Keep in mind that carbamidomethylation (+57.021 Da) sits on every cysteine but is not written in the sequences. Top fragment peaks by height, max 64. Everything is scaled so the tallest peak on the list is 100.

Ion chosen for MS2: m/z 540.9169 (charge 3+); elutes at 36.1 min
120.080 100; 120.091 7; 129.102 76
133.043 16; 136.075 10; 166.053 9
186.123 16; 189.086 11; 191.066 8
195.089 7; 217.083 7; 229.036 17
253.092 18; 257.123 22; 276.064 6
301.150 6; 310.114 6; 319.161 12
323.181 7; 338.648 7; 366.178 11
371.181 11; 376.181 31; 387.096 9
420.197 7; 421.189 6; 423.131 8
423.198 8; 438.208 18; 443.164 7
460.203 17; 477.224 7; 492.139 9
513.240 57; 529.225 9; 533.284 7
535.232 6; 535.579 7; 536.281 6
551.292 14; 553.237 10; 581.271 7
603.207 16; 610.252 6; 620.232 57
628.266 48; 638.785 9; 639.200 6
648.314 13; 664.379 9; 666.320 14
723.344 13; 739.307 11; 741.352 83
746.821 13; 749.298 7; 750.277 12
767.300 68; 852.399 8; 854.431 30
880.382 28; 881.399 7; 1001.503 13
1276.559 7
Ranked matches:
1. KSEDCFILDHGKDG, probability 0.99
Elemental formula: C68H105N19O25S
Monoisotopic mass: 1619.7250 Da
Precursor mass error: +2.4 ppm
Share of listed intensity explained: 75%
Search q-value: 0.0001
Protein: Gelsolin (GSN, P06396)
Observed mass: 1619.729 Da
Order taken from the database: S2-E3, D13-G14
Ion assignments: 191.066 = y2, 319.161 = y3, 376.181 = y4, 513.240 = y5, 257.123 = y5(2+), 628.266 = y6, 741.352 = y7, 371.181 = y7(2+), 854.431 = y8, 1001.503 = y9, 581.271 = y10(2+), 1276.559 = y11, 638.785 = y11(2+), 746.821 = y13(2+), 460.203 = b4, 620.232 = b5, 767.300 = b6, 880.382 = b7, 301.150 = y3-18, 610.252 = y6-18, 723.344 = y7-18, 603.207 = b5-17, 750.277 = b6-17, 739.307 = a6, 186.123 = GK internal, 189.086 = SE-28 internal, 195.089 = HG internal, 217.083 = SE internal, 253.092 = DH internal, 276.064 = DC internal, 310.114 = DHG internal, 323.181 = HGK internal, 366.178 = LDH internal, 421.189 = CFI internal, 423.131 = DCF internal, 423.198 = LDHG internal, 438.208 = DHGK internal, 492.139 = SEDC internal, 120.080 = immonium F, 133.043 = immonium C(cam)

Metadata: Sample from Homo sapiens. Sarkosyl-insoluble pellets from frontal cortex of Alzheimer's disease brains were analysed by quantitative proteomics to measure amyloid-beta and tau peptides and their modifications. All runs are from AD brains; there is no control group. Conditions of this sample: material: frontal cortex; clinical group: Alzheimer's disease. Digestion enzyme: Lys-N. The fragmentation method was HCD, and the measurements were made on Orbitrap Eclipse.